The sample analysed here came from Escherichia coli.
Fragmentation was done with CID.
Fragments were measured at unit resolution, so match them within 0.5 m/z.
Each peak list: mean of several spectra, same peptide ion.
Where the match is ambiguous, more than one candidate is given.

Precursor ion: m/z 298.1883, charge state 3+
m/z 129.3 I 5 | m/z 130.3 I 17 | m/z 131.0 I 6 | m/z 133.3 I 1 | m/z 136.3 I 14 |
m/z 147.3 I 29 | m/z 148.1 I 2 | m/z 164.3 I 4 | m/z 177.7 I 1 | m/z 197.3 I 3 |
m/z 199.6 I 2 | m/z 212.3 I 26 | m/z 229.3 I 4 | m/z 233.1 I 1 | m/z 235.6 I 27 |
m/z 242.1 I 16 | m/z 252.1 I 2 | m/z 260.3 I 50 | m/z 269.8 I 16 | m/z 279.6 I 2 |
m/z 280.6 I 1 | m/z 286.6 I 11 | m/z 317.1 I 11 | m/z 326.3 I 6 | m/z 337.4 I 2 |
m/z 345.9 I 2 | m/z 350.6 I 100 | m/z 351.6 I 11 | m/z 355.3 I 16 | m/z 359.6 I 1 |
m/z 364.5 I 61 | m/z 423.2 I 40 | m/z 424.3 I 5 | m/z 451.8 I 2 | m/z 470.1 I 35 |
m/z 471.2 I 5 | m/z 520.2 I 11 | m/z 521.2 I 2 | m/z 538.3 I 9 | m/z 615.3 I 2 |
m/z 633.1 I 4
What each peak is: 136.3 imm(Y), 147.3 y1, 212.3 y3^2, 235.6 b4^2, 242.1 b2, 260.3 y2, 269.8 y4^2, 317.1 b5^2 or y5-18^2, 326.3 y5^2, 355.3 b3, 423.2 y3, 424.3 y3+i, 470.1 b4, 471.2 b4+i, 538.3 y4
Suggested sequence: KLLDYLK - 50%; KIIDYIK - 50%
The I/L forms fit the peaks equally well.